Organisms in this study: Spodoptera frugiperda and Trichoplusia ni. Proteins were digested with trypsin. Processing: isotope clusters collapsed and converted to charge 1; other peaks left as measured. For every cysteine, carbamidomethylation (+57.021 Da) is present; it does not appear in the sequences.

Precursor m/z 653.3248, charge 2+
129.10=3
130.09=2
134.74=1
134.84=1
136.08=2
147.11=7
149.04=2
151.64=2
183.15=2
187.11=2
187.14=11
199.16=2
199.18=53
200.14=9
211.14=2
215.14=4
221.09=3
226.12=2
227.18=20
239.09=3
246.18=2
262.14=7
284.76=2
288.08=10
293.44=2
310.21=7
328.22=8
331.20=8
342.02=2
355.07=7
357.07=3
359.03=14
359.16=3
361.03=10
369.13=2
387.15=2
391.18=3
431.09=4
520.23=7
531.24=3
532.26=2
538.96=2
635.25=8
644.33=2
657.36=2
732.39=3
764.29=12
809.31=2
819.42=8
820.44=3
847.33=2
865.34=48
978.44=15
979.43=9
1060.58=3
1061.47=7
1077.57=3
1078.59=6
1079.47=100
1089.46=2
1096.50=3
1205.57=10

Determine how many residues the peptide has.
It has 11 residues.

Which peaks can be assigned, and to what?
y1 +K	147.11
y2 +D	262.14
y3 +E	391.18
y4 +E	520.23
y5 +D	635.25
y6 +E	764.29
y7 +T	865.34
y8 +L	978.44
y9 +T	1079.47
b2 +LI	227.18
b3 +T	328.22
y1-H2O	129.10
y1-NH3	130.09
y7-H2O	847.33
y9-H2O	1061.47
y9-H2O++	531.24
b3-H2O	310.21
a2	199.18
internal-IT-CO	187.14
internal-IT	215.14

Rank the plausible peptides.
LITLTEDEEDK
Conf.: 99%